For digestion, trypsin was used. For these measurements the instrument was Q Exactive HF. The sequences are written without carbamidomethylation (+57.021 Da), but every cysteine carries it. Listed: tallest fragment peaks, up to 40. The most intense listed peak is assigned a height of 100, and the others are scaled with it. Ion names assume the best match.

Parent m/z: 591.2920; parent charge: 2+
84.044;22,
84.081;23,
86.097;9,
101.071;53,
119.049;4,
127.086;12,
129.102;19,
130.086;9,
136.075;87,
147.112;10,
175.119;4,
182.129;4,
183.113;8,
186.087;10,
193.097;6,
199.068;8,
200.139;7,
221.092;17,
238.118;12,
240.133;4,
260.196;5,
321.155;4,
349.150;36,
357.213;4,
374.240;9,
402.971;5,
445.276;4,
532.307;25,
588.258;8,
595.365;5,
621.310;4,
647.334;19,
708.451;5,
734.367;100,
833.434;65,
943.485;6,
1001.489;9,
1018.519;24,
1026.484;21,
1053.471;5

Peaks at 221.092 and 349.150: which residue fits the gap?
The separation is 128.058, consistent with glutamine (Q) at residue mass 128.059.

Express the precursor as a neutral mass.
By the relation M = (m/z − 1.00728) × 2, M is 1180.569 Da.

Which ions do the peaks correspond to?
- 147.112: y1+ +K
- 260.196: y2+ +L
- 374.240: y3+ +N
- 445.276: y4+ +A
- 532.307: y5+ +S
- 647.334: y6+ +D
- 734.367: y7+ +S
- 833.434: y8+ +V
- 1018.519: y10+ +GQ
- 221.092: b2+ +YG
- 349.150: b3+ +Q
- 129.102: y1-H2O+
- 130.086: y1-NH3+
- 357.213: y3-NH3+
- 943.485: y9-H2O+
- 1001.489: y10-NH3+
- 193.097: a2+
- 321.155: a3+
- 186.087: int. GQ
- 84.044: Imm-Q-NH3
- 84.081: Imm-K-NH3
- 86.097: Imm-L/I
- 101.071: Imm-Q
- 136.075: Imm-Y

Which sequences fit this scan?
1. YGQVSDSANLK: confident, 99%